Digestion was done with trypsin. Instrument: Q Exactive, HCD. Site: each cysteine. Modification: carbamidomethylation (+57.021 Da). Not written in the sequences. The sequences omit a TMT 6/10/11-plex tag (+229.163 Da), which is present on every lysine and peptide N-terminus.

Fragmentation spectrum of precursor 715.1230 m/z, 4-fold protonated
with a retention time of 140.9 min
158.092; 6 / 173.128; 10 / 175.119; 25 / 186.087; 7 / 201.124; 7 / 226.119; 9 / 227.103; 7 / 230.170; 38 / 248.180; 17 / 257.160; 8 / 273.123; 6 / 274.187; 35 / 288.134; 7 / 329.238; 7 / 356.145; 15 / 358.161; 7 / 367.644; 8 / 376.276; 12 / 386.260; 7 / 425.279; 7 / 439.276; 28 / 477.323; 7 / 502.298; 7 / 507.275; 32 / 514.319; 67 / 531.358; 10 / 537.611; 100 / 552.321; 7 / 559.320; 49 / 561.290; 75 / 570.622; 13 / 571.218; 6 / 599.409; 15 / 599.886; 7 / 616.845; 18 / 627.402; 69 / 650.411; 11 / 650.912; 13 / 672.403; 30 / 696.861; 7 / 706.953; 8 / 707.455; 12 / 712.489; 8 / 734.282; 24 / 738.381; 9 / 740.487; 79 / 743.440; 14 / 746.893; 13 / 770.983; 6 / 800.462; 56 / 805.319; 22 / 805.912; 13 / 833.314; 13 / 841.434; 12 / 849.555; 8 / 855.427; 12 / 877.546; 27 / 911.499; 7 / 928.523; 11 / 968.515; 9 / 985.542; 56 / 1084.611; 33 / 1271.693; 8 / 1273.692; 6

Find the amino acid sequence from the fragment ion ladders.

Precursor neutral mass is 2856.463 Da (m/z 715.1230, charge state 4+).

y ions, from the C-terminus, starting at water plus a proton (19.018):
y1 175.119: +156.101 = R
y2 274.187: +99.068 = V
y4 502.298: +228.111 = a gap that fits D + L/I, or E + V, or M + P (order open)
y5 559.320: +57.022 = G
y6 672.403: +113.083 = L/I
y7 743.440: +71.037 = A
y8 800.462: +57.022 = G
y9 928.523: +128.061 = Q
y10 985.542: +57.019 = G
y11 1084.611: +99.069 = V
Beyond the last y ion, up to the whole peptide (MH+): 1772.86 = a gap, left open

b series read N-terminus first; origin at a proton (1.007):
b1 329.238: +328.231 = V with the terminal +229.16
b2 386.260: +57.022 = G
b3 514.319: +128.059 = Q
b4 627.402: +113.083 = L/I
b5 740.487: +113.085 = L/I
b6 877.546: +137.059 = H

From b 877.546, y 1084.611 and the neutral mass: 896.32 = a gap, left open

What the steps support is VGQLLH[896.32 Da]VGQGALG[228.111 Da]VR; they leave the rest open. Any L could be I.

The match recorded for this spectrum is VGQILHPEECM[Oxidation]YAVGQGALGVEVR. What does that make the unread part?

PEEC[Carbamidomethyl]M[Oxidation]YA weighs 896.304, for the gap of 896.32.
VE weighs 228.111, for the gap of 228.111.
Whole peptide: calculated 2856.447 Da, measured 2856.463.

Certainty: 0.90
Assigned peaks: y1-NH3 = 158.092 | y1 = 175.119 | internal GQ = 186.087 | internal PE = 227.103 | tag ion = 230.170 | y2-NH3 = 257.160 | y2 = 274.187 | b1 = 329.238 | internal PEE = 356.145 | b2 = 386.260 | b6^2+ = 439.276 | y4 = 502.298 | b3 = 514.319 | b8^2+ = 552.321 | y5 = 559.320 | a4 = 599.409 | b9^2+ = 616.845 | b4 = 627.402 | y6 = 672.403 | b10^2+ = 696.861 | a5 = 712.489 | b5 = 740.487 | y7 = 743.440 | y8 = 800.462 | a6 = 849.555 | b6 = 877.546 | y9-NH3 = 911.499 | y9 = 928.523 | y10-NH3 = 968.515 | y10 = 985.542 | y11 = 1084.611